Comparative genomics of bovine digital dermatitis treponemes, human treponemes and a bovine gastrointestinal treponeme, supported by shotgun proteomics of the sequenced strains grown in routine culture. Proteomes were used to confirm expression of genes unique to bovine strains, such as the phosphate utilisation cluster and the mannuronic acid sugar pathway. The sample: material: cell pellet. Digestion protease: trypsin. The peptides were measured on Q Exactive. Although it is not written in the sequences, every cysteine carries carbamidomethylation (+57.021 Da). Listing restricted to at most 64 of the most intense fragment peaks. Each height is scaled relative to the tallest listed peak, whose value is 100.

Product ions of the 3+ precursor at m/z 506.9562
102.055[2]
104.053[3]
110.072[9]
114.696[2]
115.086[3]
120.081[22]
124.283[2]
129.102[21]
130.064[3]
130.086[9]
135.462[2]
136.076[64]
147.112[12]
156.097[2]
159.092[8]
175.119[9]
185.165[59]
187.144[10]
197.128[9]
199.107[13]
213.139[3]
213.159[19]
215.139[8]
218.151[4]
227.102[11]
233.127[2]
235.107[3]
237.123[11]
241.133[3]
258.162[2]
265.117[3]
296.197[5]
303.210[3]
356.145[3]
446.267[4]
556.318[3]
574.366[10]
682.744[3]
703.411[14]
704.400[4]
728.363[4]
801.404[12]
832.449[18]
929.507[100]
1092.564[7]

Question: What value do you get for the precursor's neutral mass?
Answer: Subtract 1.00728 from the m/z and multiply the result by 3: 1517.847 Da.

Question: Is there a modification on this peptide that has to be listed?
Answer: None.

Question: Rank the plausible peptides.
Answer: {"IVITYPEETAVRK": "99%"}

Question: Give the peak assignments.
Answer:
147.112  y1
303.210  y2
574.366  y5
703.411  y6
832.449  y7
929.507  y8
1092.564  y9
213.159  b2
129.102  y1-H2O
130.086  y1-NH3
185.165  a2
187.144  int. IT-CO
197.128  int. IT-H2O
199.107  int. PE-CO
215.139  int. IT
227.102  int. PE
237.123  int. TY-CO
265.117  int. TY
356.145  int. PEE
102.055  immonium E
136.076  immonium Y